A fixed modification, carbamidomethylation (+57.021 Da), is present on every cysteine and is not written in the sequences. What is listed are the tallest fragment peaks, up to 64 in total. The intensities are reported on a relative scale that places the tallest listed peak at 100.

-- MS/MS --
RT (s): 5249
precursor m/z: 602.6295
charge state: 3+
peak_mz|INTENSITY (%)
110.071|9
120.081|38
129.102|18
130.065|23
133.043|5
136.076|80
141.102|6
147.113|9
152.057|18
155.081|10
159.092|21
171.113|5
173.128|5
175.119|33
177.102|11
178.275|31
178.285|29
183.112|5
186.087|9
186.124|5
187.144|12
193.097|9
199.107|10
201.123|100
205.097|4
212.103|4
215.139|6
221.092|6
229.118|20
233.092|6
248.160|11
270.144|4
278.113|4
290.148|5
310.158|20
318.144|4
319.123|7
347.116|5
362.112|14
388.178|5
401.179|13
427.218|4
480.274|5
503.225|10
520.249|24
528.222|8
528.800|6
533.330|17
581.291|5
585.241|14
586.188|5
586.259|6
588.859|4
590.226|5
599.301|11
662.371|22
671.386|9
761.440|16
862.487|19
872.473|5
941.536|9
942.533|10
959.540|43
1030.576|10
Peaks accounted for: 201.123 = a2+ | 959.540 = y9+ | 662.371 = y6+ | 159.092 = immonium W | 229.118 = b2+ | 862.487 = y8+ | 129.102 = y1-H2O+ | 533.330 = y5+ | 761.440 = y7+ | 362.112 = SNC internal | 248.160 = y2+ | 599.301 = PTVETA internal | 1030.576 = y10+ | 942.533 = y9-H2O+ iso1 | 147.113 = y1+ | 941.536 = y9-H2O+ | 590.226 = b5+ | 480.274 = y9++ | 133.043 = immonium C(cam) | 270.144 = APT internal | 427.218 = PTVE internal
Potential peptides:
1. DISNCWAPTVETAITK: 99%
Mods: only the fixed ones
Elemental formula: C78H124N20O27S
Precursor error: +0.1 ppm
Taxon: Mus musculus

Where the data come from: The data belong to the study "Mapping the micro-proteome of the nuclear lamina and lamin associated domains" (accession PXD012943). Species sampled: Mus musculus. Digestion: trypsin. Fragmentation by HCD; spectra measured on LTQ Orbitrap.